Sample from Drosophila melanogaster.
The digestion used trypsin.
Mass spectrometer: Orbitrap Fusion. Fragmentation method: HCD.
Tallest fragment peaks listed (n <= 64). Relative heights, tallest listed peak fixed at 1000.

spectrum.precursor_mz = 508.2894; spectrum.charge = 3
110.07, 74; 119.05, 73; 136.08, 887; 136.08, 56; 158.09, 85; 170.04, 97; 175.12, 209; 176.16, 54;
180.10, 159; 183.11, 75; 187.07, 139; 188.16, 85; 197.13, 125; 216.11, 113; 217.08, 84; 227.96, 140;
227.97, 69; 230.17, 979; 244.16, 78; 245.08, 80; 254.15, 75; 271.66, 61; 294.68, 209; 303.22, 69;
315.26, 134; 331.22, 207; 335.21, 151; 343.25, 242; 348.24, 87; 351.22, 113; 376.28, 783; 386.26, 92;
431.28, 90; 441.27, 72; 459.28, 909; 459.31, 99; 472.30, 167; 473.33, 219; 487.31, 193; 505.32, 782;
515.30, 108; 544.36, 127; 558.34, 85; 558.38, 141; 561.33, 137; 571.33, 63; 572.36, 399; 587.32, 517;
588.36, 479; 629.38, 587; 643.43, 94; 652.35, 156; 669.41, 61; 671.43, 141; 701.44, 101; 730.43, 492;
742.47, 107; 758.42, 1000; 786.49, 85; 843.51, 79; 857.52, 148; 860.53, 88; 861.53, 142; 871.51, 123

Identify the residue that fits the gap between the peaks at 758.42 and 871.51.
The residue matching the gap of 113.09 is leucine or isoleucine (L/I), residue mass 113.08.

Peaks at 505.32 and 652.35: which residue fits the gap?
Gap: 147.03 | Match: methionine (M) with oxidation | Residue mass: 147.04

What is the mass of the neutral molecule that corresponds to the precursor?
Take the m/z, subtract 1.00728, multiply what remains by 3, and you get 1521.846 Da.

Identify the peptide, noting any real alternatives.
* [TMT6plex]-TQLGELM[Oxidation]EK[TMT6plex] (confident, 99%)

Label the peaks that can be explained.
[(187.07, "GE internal"), (230.17, "intact tag"), (244.16, "y2-H2O++"), (303.22, "a1"), (331.22, "b1"), (376.28, "y1"), (431.28, "a2"), (441.27, "b2-H2O"), (459.28, "b2"), (487.31, "y2-H2O"), (505.32, "y2"), (544.36, "a3"), (572.36, "b3"), (588.36, "y3-CH4SO"), (629.38, "b4"), (652.35, "y3"), (701.44, "y4-CH4SO"), (730.43, "a5"), (758.42, "b5"), (843.51, "a6"), (871.51, "b6")]